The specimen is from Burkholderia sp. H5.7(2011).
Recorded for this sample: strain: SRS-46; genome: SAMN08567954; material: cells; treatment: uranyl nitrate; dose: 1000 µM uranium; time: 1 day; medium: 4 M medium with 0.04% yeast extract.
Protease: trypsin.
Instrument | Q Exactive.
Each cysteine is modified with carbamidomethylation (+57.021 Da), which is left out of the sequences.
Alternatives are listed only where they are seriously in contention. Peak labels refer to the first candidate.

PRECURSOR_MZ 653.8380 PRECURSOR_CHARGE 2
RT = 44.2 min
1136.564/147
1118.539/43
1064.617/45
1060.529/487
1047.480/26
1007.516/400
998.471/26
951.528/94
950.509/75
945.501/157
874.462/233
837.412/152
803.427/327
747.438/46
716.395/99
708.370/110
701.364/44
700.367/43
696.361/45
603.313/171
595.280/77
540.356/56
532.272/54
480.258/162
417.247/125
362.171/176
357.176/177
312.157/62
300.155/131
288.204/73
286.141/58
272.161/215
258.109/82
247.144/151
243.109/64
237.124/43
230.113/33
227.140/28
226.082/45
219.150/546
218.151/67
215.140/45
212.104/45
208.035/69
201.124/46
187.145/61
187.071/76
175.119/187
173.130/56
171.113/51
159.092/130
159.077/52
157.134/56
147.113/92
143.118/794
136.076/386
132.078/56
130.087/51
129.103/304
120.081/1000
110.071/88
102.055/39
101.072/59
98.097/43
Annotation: 120.081 is imm(F), 219.150 is a2, 1060.529 is y10, 803.427 is y7, 874.462 is y8, 272.161 is internal ASL, 175.119 is y1, 357.176 is internal VDAA, 362.171 is b3, 603.313 is y5, 945.501 is y9, 247.144 is b2, 300.155 is internal LAD, 417.247 is y3, 716.395 is y6, 258.109 is internal DAA, 187.071 is internal DA, 288.204 is y2, 286.141 is internal VDA, 173.130 is internal SL-CO, 532.272 is y4, 159.077 is internal AS, 201.124 is internal SL, 212.104 is internal AAS-H2O, 102.055 is imm(E), 230.113 is internal AAS
Assignment: FVDAASLADELR (confidence 0.99)
Monoisotopic mass: 1305.6565 Da
Precursor error: +3.8 ppm
Measured neutral mass: 1305.661 Da
Residues whose order the peaks leave open: F1-V2